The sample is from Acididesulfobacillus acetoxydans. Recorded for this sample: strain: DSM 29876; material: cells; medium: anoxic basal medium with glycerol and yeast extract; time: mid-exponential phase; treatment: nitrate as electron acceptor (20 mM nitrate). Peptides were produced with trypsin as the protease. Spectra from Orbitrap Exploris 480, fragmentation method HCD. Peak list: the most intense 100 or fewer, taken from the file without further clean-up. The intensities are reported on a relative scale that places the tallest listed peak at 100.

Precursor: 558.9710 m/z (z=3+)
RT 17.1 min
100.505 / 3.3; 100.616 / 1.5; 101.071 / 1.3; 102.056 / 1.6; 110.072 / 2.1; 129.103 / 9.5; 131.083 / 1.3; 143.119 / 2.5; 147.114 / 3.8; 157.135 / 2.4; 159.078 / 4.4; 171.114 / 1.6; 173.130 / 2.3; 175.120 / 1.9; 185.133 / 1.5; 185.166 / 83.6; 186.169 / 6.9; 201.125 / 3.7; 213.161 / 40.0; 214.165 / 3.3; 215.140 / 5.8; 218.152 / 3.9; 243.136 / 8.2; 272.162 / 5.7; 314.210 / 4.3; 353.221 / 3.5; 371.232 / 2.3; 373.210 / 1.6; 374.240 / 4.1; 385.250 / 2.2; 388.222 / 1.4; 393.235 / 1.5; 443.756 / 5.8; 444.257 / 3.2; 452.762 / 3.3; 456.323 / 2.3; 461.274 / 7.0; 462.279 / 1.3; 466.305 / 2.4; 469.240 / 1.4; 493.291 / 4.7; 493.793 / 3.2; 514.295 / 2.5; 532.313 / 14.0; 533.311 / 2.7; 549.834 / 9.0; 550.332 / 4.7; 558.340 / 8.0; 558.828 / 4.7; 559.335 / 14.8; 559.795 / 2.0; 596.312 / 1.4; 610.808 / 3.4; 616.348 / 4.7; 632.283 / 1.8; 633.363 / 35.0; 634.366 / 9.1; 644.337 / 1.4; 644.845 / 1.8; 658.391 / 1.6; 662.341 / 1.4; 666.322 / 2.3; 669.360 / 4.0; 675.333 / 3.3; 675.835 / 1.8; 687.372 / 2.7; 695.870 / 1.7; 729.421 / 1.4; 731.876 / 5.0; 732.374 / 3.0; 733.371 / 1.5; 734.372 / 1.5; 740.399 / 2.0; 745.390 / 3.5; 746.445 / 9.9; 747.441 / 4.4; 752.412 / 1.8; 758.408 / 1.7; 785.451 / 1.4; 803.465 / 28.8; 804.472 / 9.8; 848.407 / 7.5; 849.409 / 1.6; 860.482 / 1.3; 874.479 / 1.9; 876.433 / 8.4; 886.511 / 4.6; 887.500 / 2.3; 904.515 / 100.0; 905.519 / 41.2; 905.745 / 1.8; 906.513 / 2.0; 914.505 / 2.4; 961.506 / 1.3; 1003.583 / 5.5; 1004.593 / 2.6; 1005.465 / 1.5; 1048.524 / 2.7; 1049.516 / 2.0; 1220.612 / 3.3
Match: VIIETASLGEEEKEK (confidence 0.99)
Molecular formula: C72H123N17O28 | Calculated mass: 1673.8723 Da | Explained intensity: 29% | Bonds covered: 7 of 14 | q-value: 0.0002 | Protein: Deoxyribose-phosphate aldolase (deoC, A0A8S0Y0U5) | Position in protein: 125-139 | Organism: Acididesulfobacillus acetoxydans
Peaks accounted for:
y1	147.114
y5	662.341
y7	848.407
y9	1048.524
y11	1220.612
y11++	610.808
y12++	675.333
y13++	731.876
b2	213.161
y1-H2O	129.103
y5-H2O	644.337
y12-H2O++	666.322
a2	185.166
int ASL	272.162
int TASL	373.210
imm E	102.056
a2 13C	186.169
b2 13C	214.165
y12++ 13C	675.835
y13++ 13C	732.374
y7 13C	849.409
Probable second peptide in the scan: LVTGLTASGVAK (2+, m/z 558.84): y2 218.152, b3 314.210, b4 371.232, y4 374.240, y5 461.274, y6 532.313, y7 633.363, y8 746.445, y9 803.465, y10 904.515, y11 1003.583